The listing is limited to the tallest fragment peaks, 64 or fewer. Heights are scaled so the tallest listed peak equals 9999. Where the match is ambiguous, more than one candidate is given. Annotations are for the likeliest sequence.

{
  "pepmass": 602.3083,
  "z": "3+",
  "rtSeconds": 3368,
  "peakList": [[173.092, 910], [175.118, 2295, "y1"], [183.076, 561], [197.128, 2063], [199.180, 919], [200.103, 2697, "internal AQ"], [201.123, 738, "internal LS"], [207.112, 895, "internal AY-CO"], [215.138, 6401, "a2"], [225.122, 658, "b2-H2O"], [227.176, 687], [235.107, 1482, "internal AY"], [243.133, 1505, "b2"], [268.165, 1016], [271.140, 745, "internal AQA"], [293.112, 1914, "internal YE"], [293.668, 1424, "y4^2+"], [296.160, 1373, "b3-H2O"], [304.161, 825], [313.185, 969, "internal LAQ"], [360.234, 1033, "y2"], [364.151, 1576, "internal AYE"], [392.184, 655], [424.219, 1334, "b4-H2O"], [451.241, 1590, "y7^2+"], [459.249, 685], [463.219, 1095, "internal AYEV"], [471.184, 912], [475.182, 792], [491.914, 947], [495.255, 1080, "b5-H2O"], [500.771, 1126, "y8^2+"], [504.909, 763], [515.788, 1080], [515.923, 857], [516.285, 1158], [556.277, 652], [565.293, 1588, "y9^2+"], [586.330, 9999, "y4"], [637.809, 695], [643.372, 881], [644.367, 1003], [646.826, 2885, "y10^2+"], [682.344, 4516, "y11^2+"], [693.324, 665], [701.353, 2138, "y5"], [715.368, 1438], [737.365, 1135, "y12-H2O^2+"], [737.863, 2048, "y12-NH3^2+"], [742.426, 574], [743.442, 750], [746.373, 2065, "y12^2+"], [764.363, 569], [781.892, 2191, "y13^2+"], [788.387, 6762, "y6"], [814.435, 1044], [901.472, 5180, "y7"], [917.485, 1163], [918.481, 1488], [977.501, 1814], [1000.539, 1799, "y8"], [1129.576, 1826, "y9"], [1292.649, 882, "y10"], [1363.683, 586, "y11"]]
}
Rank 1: ELAQAYEVLSDPEK[Carbamidomethyl]R (75%); or ELAQAYEVLSDPE[Carbamidomethyl]KR (15%)
The doubt is over which residue is modified.
Observed mass: 1803.903 Da

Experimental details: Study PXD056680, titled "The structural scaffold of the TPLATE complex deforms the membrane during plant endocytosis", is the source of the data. Sample from Arabidopsis thaliana. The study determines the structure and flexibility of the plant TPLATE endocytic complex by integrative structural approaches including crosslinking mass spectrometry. enzyme=trypsin.